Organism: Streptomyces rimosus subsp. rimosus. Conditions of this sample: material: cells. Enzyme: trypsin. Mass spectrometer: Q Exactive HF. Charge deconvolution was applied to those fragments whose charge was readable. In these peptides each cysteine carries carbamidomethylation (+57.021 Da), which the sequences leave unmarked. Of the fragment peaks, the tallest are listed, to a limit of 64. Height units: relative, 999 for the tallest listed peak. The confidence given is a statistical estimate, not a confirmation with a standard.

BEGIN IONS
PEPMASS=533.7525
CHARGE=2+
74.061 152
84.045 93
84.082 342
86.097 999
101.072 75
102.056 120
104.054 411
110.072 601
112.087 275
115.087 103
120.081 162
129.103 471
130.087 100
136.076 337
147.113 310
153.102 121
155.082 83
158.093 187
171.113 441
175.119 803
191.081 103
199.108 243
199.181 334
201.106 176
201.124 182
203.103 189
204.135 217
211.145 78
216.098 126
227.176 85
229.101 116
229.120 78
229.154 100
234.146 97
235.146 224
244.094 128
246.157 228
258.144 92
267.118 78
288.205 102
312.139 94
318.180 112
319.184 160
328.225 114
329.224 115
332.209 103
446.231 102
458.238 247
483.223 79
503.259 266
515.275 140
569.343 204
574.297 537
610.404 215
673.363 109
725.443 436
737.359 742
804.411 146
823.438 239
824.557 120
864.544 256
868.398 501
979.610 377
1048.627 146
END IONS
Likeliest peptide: TPMYAGAEAR
Confidence: very strong
Modified residues: none | Molecular formula: C45H71N13O15S | Mass error: -0.8 ppm | Matched intensity: 37% | Bond coverage: 6 of 9 | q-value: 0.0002 | Organism: Streptomyces rimosus | Order not fixed by the main ion series: T1-P2, G6-E8
Labelled peaks: y1 175.119; y7 737.359; y6 574.297; y8 868.398; a2 171.113; immonium M 104.054; immonium Y 136.076; immonium R-NH3 112.087; y5 503.259; b2 199.108; y2 246.157; y1-NH3 158.093; a1 74.061; immonium E 102.056; b3-H2O 312.139; immonium E-H2O 84.045